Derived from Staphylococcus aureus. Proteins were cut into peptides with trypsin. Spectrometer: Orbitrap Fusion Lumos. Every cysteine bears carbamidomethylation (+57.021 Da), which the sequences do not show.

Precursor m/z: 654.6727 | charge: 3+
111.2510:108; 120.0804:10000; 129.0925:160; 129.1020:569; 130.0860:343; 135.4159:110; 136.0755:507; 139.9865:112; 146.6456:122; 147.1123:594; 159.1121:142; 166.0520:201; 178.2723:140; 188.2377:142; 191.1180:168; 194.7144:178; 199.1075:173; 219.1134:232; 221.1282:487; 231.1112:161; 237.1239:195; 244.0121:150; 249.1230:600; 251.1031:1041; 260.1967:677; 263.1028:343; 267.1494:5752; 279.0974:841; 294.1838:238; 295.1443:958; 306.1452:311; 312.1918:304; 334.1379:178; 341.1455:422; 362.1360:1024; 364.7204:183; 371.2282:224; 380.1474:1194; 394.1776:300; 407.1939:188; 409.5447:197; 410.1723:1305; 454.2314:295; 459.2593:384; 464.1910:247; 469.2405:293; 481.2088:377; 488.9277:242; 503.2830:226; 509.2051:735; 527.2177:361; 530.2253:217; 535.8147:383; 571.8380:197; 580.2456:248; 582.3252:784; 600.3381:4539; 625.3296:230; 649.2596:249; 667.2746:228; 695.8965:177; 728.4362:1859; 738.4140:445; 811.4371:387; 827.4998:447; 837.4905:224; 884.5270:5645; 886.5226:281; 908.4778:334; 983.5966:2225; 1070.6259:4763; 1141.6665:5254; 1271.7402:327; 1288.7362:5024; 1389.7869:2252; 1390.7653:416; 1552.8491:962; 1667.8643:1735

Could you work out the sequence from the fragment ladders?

The precursor at m/z 654.6727 with charge 3+ has a neutral mass of 1960.996 Da.

y series read C-terminus first; origin at water plus a proton (19.018):
y1 147.1123: +128.0945 = K
y2 260.1967: +113.0844 = L/I
y4 503.2830: +243.0863 = perhaps D + Q, or E + N, or G + W (order unknown)
y5 600.3381: +97.0551 = P
y6 728.4362: +128.0981 = K
y7 827.4998: +99.0636 = V
y8 884.5270: +57.0272 = G
y9 983.5966: +99.0696 = V
y10 1070.6259: +87.0293 = S
y11 1141.6665: +71.0406 = A
y12 1288.7362: +147.0697 = F
y13 1389.7869: +101.0507 = T
y14 1552.8491: +163.0622 = Y
y15 1667.8643: +115.0152 = D
Final y -> MH+: 294.14 = a gap consistent with F + F

Start at 1.007 (a proton) and follow the b series from the N-terminus:
b2 295.1443: +294.1370 = a gap consistent with F + F
b3 410.1723: +115.0280 = D

So far the sequence reads [294.1370]DYTFASVGVKP[243.0863]LK, with masses in place of the unread parts. Leu and Ile weigh the same, so both are written L.

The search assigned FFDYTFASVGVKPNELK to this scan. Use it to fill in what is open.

Gap 294.1370 -> FF (294.137)
Gap 243.0863 -> NE (243.086)
Its calculated mass is 1960.993 Da, and the precursor gives 1960.996.

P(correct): 99%
Labelled peaks:
  120.0804 Imm-F
  129.1020 y1-H2O
  130.0860 y1-NH3
  136.0755 Imm-Y
  147.1123 y1
  191.1180 internal FA-CO
  219.1134 internal FA
  221.1282 internal TF-CO
  249.1230 internal TF
  251.1031 internal DY-CO
  260.1967 y2
  263.1028 internal FD
  267.1494 a2
  279.0974 internal DY
  295.1443 b2
  306.1452 internal FAS
  341.1455 internal PNE
  362.1360 internal DYT-H2O
  364.7204 y6++
  371.2282 y3-H2O
  380.1474 internal DYT
  407.1939 internal TFAS
  410.1723 b3
  454.2314 internal PNEL
  469.2405 internal KPNE
  503.2830 y4
  527.2177 internal FDYT
  535.8147 y10++
  582.3252 y5-H2O
  600.3381 y5
  728.4362 y6
  827.4998 y7
  884.5270 y8
  983.5966 y9
  1070.6259 y10
  1141.6665 y11
  1288.7362 y12
  1389.7869 y13
  1552.8491 y14
  1667.8643 y15